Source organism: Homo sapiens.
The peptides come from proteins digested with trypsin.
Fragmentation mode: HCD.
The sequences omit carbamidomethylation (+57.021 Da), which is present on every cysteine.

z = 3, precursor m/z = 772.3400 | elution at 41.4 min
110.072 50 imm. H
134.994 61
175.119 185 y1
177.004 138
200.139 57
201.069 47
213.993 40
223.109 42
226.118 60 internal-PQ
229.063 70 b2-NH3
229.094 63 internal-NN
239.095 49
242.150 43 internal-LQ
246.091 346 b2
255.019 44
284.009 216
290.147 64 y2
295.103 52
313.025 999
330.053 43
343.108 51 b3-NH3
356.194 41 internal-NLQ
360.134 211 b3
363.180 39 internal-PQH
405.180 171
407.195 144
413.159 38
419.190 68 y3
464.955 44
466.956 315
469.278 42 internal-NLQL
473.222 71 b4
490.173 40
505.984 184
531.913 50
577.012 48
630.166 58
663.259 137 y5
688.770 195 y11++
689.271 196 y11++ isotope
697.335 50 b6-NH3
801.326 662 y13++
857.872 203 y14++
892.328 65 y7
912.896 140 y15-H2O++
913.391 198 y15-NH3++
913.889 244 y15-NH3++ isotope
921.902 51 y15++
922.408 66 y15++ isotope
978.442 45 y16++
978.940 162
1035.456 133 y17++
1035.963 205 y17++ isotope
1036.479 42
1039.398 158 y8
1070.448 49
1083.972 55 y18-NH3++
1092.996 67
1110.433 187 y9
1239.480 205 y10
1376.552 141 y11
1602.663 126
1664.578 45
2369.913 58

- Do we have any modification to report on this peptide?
  Nope.

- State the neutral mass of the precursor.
  2313.998 Da, from (m/z − 1.00728) × 3.

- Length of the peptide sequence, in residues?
  It contains 19 residues.

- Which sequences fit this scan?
  MNNLQLPQHEAFNDEDEDR
How sure: very high

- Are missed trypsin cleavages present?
  It has none.

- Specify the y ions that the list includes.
  y1, y2, y3, y5, y7, y8, y9, y10, y11, y13, y14, y15, y16 and y17.

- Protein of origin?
  Nuclear protein MDM1 (MDM1, Q8TC05), residues 663 to 681.